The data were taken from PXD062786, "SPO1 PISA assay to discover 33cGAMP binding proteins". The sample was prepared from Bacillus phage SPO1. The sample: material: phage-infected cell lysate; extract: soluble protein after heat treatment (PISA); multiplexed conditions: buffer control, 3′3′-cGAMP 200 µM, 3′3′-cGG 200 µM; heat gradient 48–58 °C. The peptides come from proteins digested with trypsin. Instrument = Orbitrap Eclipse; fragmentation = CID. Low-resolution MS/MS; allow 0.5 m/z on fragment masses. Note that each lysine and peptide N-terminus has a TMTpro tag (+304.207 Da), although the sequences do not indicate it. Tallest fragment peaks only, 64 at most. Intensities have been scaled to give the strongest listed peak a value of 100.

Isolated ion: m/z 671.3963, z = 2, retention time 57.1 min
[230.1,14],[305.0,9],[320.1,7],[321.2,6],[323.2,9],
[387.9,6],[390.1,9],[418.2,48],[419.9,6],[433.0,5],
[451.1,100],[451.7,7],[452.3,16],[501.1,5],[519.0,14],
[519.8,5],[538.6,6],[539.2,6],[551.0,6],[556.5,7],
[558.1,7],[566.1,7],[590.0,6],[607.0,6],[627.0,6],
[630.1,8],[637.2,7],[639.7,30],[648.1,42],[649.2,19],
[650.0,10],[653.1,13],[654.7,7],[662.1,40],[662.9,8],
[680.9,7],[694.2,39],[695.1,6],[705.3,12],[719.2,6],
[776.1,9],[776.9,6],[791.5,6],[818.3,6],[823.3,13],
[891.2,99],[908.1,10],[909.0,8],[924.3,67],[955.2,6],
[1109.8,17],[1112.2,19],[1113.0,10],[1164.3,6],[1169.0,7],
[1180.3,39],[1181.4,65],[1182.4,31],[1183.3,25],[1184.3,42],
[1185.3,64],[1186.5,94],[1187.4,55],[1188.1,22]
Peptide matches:
* LTEGADK - very strong, 99%
Elemental formula: C46[13C]14H102N10[15N]4O19
Monoisotopic mass: 1340.7797 Da
Precursor error: -1.2 ppm
Share of listed intensity explained: 43%
Bond coverage: 6 of 6
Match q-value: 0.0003
Order not fixed by the main ion series: none
Fragment ions: 451.1 y1, 891.2 b6, 924.3 y6, 418.2 b1, 648.1 b3, 662.1 p-18^2, 694.2 y4, 649.2 b3 M+1, 519.0 b2, 823.3 y5, 705.3 b4, 390.1 a1, 776.1 b5, 630.1 b3-18, 566.1 y2, 637.2 y3, 695.1 y4 M+1, 501.1 b2-18, 433.0 y1-18, 519.8 b2 M+1